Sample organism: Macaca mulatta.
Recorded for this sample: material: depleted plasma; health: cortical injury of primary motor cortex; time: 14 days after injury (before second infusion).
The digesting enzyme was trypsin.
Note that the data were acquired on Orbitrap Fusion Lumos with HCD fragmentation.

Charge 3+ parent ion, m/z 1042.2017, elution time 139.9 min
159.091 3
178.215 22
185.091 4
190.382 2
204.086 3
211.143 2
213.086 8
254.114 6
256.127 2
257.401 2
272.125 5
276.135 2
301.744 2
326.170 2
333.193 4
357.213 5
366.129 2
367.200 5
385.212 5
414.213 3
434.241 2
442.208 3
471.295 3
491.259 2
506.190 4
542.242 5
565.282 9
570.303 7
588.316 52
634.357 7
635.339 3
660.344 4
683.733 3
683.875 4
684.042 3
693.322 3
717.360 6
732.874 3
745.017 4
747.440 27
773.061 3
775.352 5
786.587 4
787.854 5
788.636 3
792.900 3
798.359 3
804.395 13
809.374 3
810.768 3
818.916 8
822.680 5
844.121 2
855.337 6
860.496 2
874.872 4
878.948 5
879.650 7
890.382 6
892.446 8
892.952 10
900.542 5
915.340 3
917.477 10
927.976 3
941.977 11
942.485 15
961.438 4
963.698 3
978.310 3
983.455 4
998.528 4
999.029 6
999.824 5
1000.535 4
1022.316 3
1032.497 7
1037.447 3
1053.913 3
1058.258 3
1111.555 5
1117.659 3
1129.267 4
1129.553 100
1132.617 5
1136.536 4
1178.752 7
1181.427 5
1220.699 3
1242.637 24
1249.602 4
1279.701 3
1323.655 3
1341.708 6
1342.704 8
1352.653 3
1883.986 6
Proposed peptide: KKDVYLPSSIFQDDFVIPDISEPGTWK, probability 0.99
Modifications: none
Theoretical neutral mass: 3123.5805 Da
Share of listed intensity explained: 62%
Bonds covered: 15 of 26
Precursor neutral mass: 3123.583 Da
Peak assignments: 1129.553 y_10; 588.316 y_5; 747.440 b_6; 1242.637 y_11; 942.485 b_16 2+ M+1; 804.395 y_7; 941.977 b_16 2+; 892.952 b_15 2+ M+1; 917.477 y_8; 565.282 y_10 2+; 892.446 b_15 2+; 818.916 b_14 2+; 213.086 int PD; 1342.704 y_12 M+1; 1032.497 y_9; 634.357 b_5; 570.303 y_5-H2O; 1341.708 y_12; 254.114 int PSS-H2O; 999.029 b_17 2+ M+1; 717.360 y_6; 272.125 int PSS; 385.212 int LPSS; 1111.555 y_10-H2O; 506.190 int FQDD; 333.193 y_2; 998.528 b_17 2+; 185.091 int PS; 442.208 int PGTW; 159.091 imm W; 471.295 b_4; 326.170 int IPD; 276.135 int FQ; 491.259 y_4; 434.241 y_3; 211.143 int LP